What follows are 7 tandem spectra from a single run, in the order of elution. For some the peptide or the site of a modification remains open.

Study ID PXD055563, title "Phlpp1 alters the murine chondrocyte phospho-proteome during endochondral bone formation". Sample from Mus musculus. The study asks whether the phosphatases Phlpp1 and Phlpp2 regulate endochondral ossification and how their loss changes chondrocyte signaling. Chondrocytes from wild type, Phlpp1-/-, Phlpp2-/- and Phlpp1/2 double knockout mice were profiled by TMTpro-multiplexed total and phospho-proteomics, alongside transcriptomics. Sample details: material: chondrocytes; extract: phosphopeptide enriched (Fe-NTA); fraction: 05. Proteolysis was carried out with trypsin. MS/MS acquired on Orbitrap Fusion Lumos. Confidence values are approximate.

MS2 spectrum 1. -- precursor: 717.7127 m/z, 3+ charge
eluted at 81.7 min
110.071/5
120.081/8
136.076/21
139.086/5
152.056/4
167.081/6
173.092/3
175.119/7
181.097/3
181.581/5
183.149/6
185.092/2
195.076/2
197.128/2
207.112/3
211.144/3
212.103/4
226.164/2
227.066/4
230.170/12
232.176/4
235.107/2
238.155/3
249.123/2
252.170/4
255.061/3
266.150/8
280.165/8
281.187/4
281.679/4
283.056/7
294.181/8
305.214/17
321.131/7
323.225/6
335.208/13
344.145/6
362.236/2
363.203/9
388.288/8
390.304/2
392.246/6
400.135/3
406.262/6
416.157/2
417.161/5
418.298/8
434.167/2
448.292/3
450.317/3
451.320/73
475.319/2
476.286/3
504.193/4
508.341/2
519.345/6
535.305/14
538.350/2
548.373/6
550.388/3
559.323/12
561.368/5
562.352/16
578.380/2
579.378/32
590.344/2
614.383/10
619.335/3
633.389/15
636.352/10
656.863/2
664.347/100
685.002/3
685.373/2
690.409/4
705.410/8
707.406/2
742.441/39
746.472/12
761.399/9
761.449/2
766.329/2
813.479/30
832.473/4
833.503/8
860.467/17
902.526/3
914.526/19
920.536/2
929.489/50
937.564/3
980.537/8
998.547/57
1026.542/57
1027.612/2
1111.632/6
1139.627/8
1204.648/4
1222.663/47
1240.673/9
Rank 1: (tmtpro)-TEEPVS(ph)PLTAYQK(tmtpro) 0.99
PTMs: a TMTpro tag on the N-terminus, phosphorylation on S6 and a TMTpro tag on K13
Intensity explained: 55%
Peak labels:
664.347 b3
451.320 y1
1026.542 b7-H3PO4
929.489 b6-H3PO4
742.441 y3
579.378 y2
813.479 y4
136.076 imm Y
914.526 y5
860.467 b5
305.214 tag ion
562.352 y2-NH3
535.305 b2
636.352 a3
761.399 b4
1240.673 b9-H3PO4
1139.627 b8-H3PO4
183.149 int PL-CO
406.262 b1
561.368 y2-H2O
832.473 a5
281.679 y2-NH3++
207.112 int AY-CO
173.092 int TA
211.144 int PL
1027.612 y6
235.107 int AY
197.128 int PV
226.164 y1++

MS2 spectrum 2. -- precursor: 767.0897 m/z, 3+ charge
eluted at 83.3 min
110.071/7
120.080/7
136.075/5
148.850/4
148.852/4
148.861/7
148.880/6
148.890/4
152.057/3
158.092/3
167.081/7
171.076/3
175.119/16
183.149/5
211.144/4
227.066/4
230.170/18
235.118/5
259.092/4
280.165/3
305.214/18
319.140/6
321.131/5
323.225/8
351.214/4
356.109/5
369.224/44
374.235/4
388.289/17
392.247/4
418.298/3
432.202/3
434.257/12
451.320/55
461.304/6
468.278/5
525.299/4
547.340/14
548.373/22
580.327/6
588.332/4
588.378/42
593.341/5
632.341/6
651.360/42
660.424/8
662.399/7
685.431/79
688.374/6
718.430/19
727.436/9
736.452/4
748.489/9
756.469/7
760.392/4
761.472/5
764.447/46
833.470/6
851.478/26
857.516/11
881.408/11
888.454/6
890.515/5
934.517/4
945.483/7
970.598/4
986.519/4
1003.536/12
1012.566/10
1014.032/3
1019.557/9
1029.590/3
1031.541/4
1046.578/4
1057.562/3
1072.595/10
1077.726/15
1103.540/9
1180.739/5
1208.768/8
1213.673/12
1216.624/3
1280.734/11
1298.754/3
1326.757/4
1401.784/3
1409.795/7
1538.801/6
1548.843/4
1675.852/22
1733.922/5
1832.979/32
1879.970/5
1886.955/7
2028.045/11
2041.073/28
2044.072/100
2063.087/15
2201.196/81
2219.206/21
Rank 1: (tmtpro)-SSTAISTS(ph)PLLTAPHK(tmtpro) 0.90; alternatively (tmtpro)-SSTAIST(ph)SPLLTAPHK(tmtpro) 0.10
The doubt is over which residue is modified.
PTMs: a TMTpro tag on the N-terminus, phosphorylation on S8 and a TMTpro tag on K16
Intensity explained: 30%
Peak labels (top candidate):
685.431 y3
451.320 y1
764.447 b5
651.360 b4
588.378 y2
851.478 b6
305.214 tag ion
857.516 y5
110.071 imm H
756.469 y4
580.327 b3
833.470 b6-H2O
1180.739 y8
392.247 b1
736.452 a5
934.517 b7-H2O
970.598 y6

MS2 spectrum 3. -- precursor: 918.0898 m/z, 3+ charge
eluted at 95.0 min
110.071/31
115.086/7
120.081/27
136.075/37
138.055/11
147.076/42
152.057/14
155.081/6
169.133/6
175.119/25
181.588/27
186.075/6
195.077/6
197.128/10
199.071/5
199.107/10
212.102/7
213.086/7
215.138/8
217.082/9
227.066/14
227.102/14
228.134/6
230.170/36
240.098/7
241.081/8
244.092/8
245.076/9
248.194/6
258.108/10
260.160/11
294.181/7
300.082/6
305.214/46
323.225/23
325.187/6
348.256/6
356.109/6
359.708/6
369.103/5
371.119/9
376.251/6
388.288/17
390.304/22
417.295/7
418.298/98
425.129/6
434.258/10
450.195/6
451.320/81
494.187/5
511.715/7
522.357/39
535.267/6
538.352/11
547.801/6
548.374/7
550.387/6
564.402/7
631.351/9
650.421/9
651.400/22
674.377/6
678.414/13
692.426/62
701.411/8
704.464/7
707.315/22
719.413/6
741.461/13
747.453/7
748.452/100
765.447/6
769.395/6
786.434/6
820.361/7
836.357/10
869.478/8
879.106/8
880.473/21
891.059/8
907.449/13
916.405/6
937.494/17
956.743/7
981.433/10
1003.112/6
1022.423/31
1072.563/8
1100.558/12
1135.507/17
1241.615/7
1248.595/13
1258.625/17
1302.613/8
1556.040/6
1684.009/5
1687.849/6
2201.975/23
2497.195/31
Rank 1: (tmtpro)-LPYSDGYSDAS(ph)DDSFPEAK(tmtpro) 0.45; alternatively (tmtpro)-LPYSDGYSDASDDS(ph)FPEAK(tmtpro) 0.45; alternatively (tmtpro)-LPYSDGYS(ph)DASDDSFPEAK(tmtpro) 0.05
The doubt is over which residue is modified.
Peak labels (top candidate):
748.452 y4
418.298 b1
451.320 y1
305.214 tag ion
522.357 y2
136.075 imm Y
120.081 imm F
390.304 a1
651.400 y3
880.473 b5
937.494 b6
678.414 b3
1100.558 b7
650.421 a3
1072.563 a7
1302.613 b9
765.447 b4

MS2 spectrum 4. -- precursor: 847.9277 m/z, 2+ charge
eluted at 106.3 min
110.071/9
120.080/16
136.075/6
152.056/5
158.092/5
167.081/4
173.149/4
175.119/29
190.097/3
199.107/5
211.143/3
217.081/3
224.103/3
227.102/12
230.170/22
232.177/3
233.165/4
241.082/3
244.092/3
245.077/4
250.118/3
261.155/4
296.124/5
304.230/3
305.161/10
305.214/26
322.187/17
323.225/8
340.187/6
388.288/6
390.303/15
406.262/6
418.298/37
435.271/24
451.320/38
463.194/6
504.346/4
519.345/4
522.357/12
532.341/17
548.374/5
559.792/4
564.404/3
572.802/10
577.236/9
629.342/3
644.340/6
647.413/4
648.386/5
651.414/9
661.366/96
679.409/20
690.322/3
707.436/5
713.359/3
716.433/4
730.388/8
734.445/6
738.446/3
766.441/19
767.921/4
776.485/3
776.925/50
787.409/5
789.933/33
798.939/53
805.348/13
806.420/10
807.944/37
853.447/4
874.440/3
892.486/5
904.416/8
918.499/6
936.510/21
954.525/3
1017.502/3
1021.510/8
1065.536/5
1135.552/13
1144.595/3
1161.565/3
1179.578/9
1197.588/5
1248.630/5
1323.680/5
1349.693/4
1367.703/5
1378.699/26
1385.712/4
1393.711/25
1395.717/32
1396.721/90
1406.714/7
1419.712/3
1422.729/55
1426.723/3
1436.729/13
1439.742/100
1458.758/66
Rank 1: (tmtpro)-LNFSTS(ph)PEIFR 0.95
PTMs: a TMTpro tag on the N-terminus and phosphorylation on S6
Intensity explained: 33%
Peak labels:
661.366 y5
798.939 precursor-H3PO4++
418.298 b1
175.119 y1
305.214 tag ion
435.271 y3
936.510 b6-H3PO4
679.409 b3
766.441 b4
532.341 b2
322.187 y2
120.080 imm F
390.303 a1
305.161 y2-NH3
1179.578 y10-H3PO4
651.414 a3
730.388 y6-H3PO4
340.187 int PEI
644.340 y5-NH3
158.092 y1-NH3
1065.536 y9-H3PO4
504.346 a2
738.446 a4

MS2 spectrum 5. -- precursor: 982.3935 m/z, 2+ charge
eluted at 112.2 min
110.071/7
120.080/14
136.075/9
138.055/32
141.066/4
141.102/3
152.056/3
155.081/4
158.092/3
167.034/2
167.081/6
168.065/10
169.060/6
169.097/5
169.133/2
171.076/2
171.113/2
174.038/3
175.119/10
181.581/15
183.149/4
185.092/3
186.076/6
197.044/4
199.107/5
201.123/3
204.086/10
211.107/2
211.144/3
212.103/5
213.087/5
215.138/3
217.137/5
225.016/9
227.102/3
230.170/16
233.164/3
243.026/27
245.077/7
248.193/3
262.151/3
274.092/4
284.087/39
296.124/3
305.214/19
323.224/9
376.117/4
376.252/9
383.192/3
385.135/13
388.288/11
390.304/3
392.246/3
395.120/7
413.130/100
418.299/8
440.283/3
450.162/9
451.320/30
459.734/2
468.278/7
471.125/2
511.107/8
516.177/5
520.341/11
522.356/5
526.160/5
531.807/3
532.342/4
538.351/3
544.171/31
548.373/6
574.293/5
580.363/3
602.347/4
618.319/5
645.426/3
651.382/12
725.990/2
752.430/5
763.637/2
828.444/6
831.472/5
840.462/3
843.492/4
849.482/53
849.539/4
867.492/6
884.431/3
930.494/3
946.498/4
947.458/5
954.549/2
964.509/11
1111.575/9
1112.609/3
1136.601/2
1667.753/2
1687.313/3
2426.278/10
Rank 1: (ac)-S(ph)GDEMIFDPTMS(ph)K(tmtpro) 0.99
PTMs: acetylation on the N-terminus, phosphorylation on S1, phosphorylation on S12 and a TMTpro tag on K13
Intensity explained: 47%
Peak labels:
413.130 b4-H3PO4
849.482 y5-H3PO4
284.087 b3-H3PO4
544.171 b5-H3PO4
451.320 y1
305.214 tag ion
120.080 imm F
651.382 y3-H3PO4
964.509 y6-H3PO4
520.341 y2-H3PO4
1111.575 y7-H3PO4
511.107 b4
245.077 int DE
169.060 b2-H3PO4
213.087 int DP
752.430 y4-H3PO4
947.458 y5
199.107 int PT
618.319 y2
376.117 int DEM
185.092 int DP-CO
171.113 int PT-CO

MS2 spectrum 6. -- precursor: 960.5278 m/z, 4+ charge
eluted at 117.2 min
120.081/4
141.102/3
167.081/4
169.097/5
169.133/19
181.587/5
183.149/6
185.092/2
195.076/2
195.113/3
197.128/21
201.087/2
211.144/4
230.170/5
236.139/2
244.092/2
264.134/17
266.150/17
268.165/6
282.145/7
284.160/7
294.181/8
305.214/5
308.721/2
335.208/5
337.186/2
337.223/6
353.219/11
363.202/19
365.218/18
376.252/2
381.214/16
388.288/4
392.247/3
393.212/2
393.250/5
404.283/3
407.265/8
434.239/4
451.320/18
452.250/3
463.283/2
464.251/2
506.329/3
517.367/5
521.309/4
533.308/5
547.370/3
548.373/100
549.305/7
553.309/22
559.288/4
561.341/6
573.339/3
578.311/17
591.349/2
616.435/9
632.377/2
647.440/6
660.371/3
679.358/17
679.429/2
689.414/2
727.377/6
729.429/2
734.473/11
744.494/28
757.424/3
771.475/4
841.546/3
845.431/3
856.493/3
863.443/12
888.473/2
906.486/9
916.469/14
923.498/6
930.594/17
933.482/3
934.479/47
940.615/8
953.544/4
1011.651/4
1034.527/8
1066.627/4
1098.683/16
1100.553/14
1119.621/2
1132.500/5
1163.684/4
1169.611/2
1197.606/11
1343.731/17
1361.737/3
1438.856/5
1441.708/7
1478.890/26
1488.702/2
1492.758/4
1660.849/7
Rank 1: (tmtpro)-SADTPSAPS(ph)PPPTPAPVPVPLPPSVPAPVSVPK(tmtpro) 0.90; alternatively (tmtpro)-SADTPSAPSPPPT(ph)PAPVPVPLPPSVPAPVSVPK(tmtpro) 0.10
The doubt is over which residue is modified.
PTMs: a TMTpro tag on the N-terminus, phosphorylation on S9 and a TMTpro tag on K33
Intensity explained: 66%
Peak labels (top candidate):
548.373 y2
934.479 b7
1478.890 y12
197.128 int PV
169.133 int PV-CO
451.320 y1
365.218 int PAPV
578.311 b3
679.358 b4
266.150 int PAP
930.594 y6
264.134 int PPS-H2O
1098.683 y8
381.214 int PPSV
1100.553 b9-H3PO4
916.469 b7-H2O
863.443 b6
1197.606 b10-H3PO4
734.473 y4
906.486 a7
407.265 int PVPL
294.181 int PVP
282.145 int PPS
284.160 int PSV
1660.849 b15-H3PO4
549.305 int PPSVPA
268.165 int APV
647.440 y3
183.149 int PL-CO
561.341 int PAPVPV
169.097 int AP
393.250 int PVPV
305.214 tag ion
167.081 int PS-H2O
1492.758 b13-H3PO4
211.144 int PL
452.250 int PSVPA
195.113 int PP
392.247 b1
845.431 b6-H2O
141.102 int AP-CO
393.212 int PPPT
464.251 int PPTPA
463.283 b2
591.349 int PLPPSV
185.092 int PS

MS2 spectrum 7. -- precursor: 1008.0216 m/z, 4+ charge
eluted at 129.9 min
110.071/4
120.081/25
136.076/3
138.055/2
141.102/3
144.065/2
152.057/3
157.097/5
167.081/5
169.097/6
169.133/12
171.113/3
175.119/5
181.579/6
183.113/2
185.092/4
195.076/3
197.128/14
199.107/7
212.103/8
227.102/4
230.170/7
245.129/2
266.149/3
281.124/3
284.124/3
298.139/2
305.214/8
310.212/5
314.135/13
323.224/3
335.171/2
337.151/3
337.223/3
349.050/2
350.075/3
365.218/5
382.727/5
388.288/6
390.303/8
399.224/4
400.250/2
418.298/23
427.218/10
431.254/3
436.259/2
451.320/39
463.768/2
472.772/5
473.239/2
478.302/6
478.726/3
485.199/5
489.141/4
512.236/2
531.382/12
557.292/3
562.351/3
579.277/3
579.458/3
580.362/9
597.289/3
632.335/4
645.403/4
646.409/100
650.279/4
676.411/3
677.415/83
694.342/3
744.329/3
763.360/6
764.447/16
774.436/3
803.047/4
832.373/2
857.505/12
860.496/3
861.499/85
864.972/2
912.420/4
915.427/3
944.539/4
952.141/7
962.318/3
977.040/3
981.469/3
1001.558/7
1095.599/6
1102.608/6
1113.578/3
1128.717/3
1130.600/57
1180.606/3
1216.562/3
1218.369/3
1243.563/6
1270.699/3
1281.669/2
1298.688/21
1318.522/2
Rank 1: (tmtpro)-ILDPNSGEPAPVLSS(ph)PTPTDLSTFLSFPSPEK(tmtpro) 0.40; alternatively (tmtpro)-ILDPNSGEPAPVLSSPT(ph)PTDLSTFLSFPSPEK(tmtpro) 0.20; alternatively (tmtpro)-ILDPNSGEPAPVLSSPTPTDLS(ph)TFLSFPSPEK(tmtpro) 0.10; alternatively (tmtpro)-ILDPNSGEPAPVLS(ph)SPTPTDLSTFLSFPSPEK(tmtpro) 0.10
The doubt is over which residue is modified.
Peak labels (top candidate):
646.409 b3
861.499 y5
677.415 y3
1130.600 b8
451.320 y1
120.081 imm F
418.298 b1
1298.688 b10
764.447 y4
197.128 int PV
314.135 int PTD
169.133 int PV-CO
857.505 b5
531.382 b2
427.218 int PTDL
580.362 y2
305.214 tag ion
390.303 a1
212.103 int PN
1001.558 b7
199.107 int PT
1095.599 y7
478.302 int PAPVL
169.097 int PA
1102.608 a8
365.218 int PAPV
485.199 int PNSGE
382.727 y4++
310.212 int PVL
167.081 int PS-H2O
157.097 int PS-CO
185.092 int PS
227.102 int EP
944.539 b6
431.254 y5++
266.149 int PAP
1270.699 a10
1113.578 b8-NH3
284.124 int GEP
141.102 int PA-CO
562.351 y2-H2O
171.113 int PT-CO
1281.669 b10-NH3
245.129 int FP
512.236 int PTPTD
298.139 int EPA